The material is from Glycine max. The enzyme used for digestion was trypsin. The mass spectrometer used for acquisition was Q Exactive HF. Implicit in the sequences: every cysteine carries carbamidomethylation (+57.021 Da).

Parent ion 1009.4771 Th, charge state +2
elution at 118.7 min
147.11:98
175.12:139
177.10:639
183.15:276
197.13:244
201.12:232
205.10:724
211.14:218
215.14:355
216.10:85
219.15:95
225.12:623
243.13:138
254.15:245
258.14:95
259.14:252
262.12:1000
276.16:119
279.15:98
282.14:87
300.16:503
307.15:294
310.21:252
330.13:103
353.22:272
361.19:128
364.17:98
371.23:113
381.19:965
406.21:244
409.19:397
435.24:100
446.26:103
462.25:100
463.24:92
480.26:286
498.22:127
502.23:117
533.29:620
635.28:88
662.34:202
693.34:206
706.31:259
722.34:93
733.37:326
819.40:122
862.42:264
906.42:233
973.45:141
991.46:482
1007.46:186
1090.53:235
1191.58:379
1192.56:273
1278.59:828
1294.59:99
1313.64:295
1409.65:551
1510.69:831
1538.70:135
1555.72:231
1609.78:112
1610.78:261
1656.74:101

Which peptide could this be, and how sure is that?
GFGFVTMSTVEEAESAVEK
Match confidence: confident

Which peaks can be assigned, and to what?
y1	147.11
a2	177.10
int(VT)	201.12
b2	205.10
y2-H2O	258.14
b3	262.12
y2	276.16
int(EEA)	330.13
a4	381.19
b4	409.19
y4	446.26
y5	533.29
y6	662.34
b7-H2O	722.34
y7	733.37
y8	862.42
y9-H2O	973.45
y9	991.46
y10	1090.53
y11	1191.58
y13	1409.65
y14	1510.69
y15	1609.78
Likely co-fragmented peptide: ELGVPIVMHDYLTGGFTANTSLAHYCR, charge 3, m/z 1008.15; its peaks: y1 175.12, b2 243.13, b3 300.16, y3 498.22, y5 706.31, y6 819.40, y7 906.42